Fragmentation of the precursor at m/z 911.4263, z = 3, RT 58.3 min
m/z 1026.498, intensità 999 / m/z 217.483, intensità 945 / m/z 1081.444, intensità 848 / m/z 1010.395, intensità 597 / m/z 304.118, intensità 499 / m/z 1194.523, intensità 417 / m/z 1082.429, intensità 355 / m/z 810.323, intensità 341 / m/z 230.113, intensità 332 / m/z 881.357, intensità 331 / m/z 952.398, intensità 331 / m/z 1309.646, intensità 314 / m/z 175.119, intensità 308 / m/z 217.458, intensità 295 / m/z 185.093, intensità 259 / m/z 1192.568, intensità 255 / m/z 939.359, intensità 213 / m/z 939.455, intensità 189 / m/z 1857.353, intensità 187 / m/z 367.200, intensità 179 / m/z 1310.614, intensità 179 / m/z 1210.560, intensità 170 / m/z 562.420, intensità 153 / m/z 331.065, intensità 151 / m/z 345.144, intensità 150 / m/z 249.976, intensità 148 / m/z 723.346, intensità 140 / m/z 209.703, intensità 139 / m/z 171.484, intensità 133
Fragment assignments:
175.119	y1 +R
810.323	y4 +C(gsh)VQ
939.359	y5 +E
1010.395	y6 +A
1081.444	y7 +A
1194.523	y8 +L
939.455	b7
1026.498	b8 +S
1210.560	b10 +PS
1309.646	b11 +V
1192.568	b10-H2O
185.093	int(SP)
230.113	int(TQ)
Rank 1: VYYREDLSPSVTQLAAEC(gsh)VQR
ID confidence: 85%
Close rivals: other, probability 15%
Elemental formula: C115H182N32O41S2; Calculated monoisotopic mass: 2731.2582 Da; Precursor mass error: -0.4 ppm; Bonds covered: 10 of 20; Stretches of unproven order: V1-L7, P9-S10, T12-Q13, C18-Q20

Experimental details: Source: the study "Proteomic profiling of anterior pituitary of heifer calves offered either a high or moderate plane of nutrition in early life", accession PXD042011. Species of origin: Bos taurus. Recorded for this sample: material: anterior pituitary; treatment: high plane of nutrition; time: 21 weeks of age. Proteins were digested with trypsin. Measured on Q Exactive HF (HCD).